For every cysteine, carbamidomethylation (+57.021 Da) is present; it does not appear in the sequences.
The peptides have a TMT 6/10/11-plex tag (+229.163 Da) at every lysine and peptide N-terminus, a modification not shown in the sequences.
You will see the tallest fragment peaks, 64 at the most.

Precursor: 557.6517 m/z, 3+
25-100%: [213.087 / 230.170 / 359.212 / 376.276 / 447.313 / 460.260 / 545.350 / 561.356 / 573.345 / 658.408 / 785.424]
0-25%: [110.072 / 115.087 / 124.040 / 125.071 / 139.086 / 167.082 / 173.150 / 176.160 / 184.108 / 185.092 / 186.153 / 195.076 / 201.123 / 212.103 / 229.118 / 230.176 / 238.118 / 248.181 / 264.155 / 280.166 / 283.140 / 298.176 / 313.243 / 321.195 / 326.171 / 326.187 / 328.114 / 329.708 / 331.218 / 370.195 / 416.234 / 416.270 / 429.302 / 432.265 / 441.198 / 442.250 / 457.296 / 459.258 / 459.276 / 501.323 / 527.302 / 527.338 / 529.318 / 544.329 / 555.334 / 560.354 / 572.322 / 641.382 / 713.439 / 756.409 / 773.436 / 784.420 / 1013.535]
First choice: ETIPDIDPNAK - near certain
Molecular formula: C68[13C]8H125N15[15N]2O24 | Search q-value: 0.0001 | Organism: Homo sapiens | Neutral mass: 1669.933 Da | Order taken from the database: P4-D5
Fragment matches: 184.11 = internal PN-CO, 185.09 = internal PD-CO, 201.12 = internal DI-CO, 212.10 = internal PN, 213.09 = internal PD, 229.12 = internal DI, 230.17 = cleaved tag, 283.14 = internal PNA, 321.20 = y4-NH3²⁺, 326.17 = internal IPD, 329.71 = y4²⁺, 331.22 = a1, 359.21 = b1, 376.28 = y1, 429.30 = y2-H2O, 432.27 = a2, 441.20 = internal PDID, 442.25 = b2-H2O, 447.31 = y2, 460.26 = b2, 544.33 = y3-NH3, 545.35 = a3, 555.33 = b3-H2O, 561.36 = y3, 573.35 = b3, 641.38 = y4-NH3, 658.41 = y4, 756.41 = y5-NH3, 773.44 = y5, 785.42 = b5, 1013.54 = b7

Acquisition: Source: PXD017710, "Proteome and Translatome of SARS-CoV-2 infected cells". Species: Homo sapiens. Conditions of this sample: run type: fraction series; material: cells; fraction: 3. The protein sample was treated with trypsin for digestion. Mass spectrometer Q Exactive HF, fragmentation HCD.